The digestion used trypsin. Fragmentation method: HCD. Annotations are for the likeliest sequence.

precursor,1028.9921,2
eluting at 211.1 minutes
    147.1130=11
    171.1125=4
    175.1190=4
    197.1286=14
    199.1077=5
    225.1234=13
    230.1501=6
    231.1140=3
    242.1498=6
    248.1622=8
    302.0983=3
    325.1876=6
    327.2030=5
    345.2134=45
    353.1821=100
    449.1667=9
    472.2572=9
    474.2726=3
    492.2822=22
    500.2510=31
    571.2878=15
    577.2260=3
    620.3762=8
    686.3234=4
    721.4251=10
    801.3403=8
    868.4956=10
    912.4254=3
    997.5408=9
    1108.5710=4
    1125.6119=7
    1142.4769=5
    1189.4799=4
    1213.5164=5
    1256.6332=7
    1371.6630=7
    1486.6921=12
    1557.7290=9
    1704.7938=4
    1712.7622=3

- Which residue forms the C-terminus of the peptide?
  Lysine, i.e. K.

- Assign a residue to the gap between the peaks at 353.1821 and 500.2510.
  The distance between the peaks is 147.0689, which fits the residue mass of phenylalanine (F), 147.0684.

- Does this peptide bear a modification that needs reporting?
  Yes. Modification list: cyclisation to pyroglutamate on the N-terminus.

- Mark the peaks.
  147.1130 (y(1)); 171.1125 (internal-PT-CO); 197.1286 (a(2)); 199.1077 (internal-PT); 225.1234 (b(2)); 230.1501 (y(2)-H2O); 242.1498 (internal-IQ); 248.1622 (y(2)); 302.0983 (internal-ADD); 325.1876 (a(3)); 327.2030 (y(3)-H2O); 345.2134 (y(3)); 353.1821 (b(3)); 449.1667 (internal-FADD); 472.2572 (a(4)); 474.2726 (y(4)-H2O); 492.2822 (y(4)); 500.2510 (b(4)); 571.2878 (b(5)); 620.3762 (y(5)); 721.4251 (y(6)); 801.3403 (b(7)); 868.4956 (y(7)); 997.5408 (y(8)); 1108.5710 (y(9)-NH3); 1189.4799 (b(10)); 1256.6332 (y(10)); 1371.6630 (y(11)); 1486.6921 (y(12)); 1557.7290 (y(13)); 1704.7938 (y(14)); 1712.7622 (b(14))

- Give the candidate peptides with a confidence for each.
  [-17.0265]-QIQFADDMQEFTKFPTK
Probability correct: 99%
Also possible: none found

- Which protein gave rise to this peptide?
  S-adenosylhomocysteine hydrolase-like protein 1 (AHCYL1, O43865), residues 41 to 57.

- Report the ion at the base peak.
  You are looking at b(3) at m/z 353.1821, which corresponds to the first 3 residues (QIQ), charge 1+.